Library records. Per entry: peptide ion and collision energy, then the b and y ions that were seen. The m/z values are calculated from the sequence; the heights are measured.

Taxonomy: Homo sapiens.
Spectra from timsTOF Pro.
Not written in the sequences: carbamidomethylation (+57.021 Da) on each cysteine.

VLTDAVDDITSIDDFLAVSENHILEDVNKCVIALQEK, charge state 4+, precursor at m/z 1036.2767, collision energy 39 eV
	[429.23, 26] b_4
	[500.27, 66] b_5
	[588.34, 21] y_5
	[599.34, 14] b_6
	[714.37, 11] b_7
	[829.39, 68] b_8
	[942.48, 64] b_9
	[1120.07, 100] y_19++
	[1169.61, 73] y_20++
	[1261.67, 46] y_22++
	[1450.23, 88] y_25++
	[1620.76, 51] b_15

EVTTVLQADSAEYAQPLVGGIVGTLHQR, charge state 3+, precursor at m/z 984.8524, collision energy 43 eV
	[330.17, 64] b_3
	[356.20, 62] y_6++
	[431.21, 64] b_4
	[440.24, 38] y_3
	[490.79, 82] y_9++
	[519.30, 40] y_10++
	[530.28, 35] b_5
	[553.32, 48] y_4
	[568.83, 57] y_11++
	[625.37, 58] y_12++
	[643.37, 30] b_6
	[673.90, 81] y_13++
	[711.39, 92] y_6
	[737.93, 73] y_14++
	[773.45, 45] y_15++
	[810.46, 45] y_7
	[842.46, 24] b_8
	[854.98, 24] y_16++
	[919.50, 66] y_17++
	[923.54, 10] y_8
	[955.02, 43] y_18++
	[957.49, 58] b_9
	[980.56, 52] y_9
	[998.53, 100] y_19++
	[1037.59, 43] y_10
	[1044.52, 59] b_10
	[1056.05, 30] y_20++
	[1091.57, 55] y_21++
	[1136.65, 26] y_11
	[1155.60, 59] y_22++
	[1212.14, 68] y_23++
	[1261.67, 25] y_24++
	[1346.79, 92] y_13
	[1362.72, 49] y_26++
	[1407.66, 24] b_13
	[1474.85, 11] y_14
	[1545.89, 21] y_15

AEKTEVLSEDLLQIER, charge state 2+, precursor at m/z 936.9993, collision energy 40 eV
	[417.25, 35] y_3
	[545.30, 87] y_4
	[559.27, 28] b_5
	[658.34, 100] b_6
	[771.42, 13] b_7
	[886.50, 46] y_7
	[1102.57, 50] y_9
	[1215.66, 54] y_10
	[1314.73, 57] y_11
	[1544.82, 32] y_13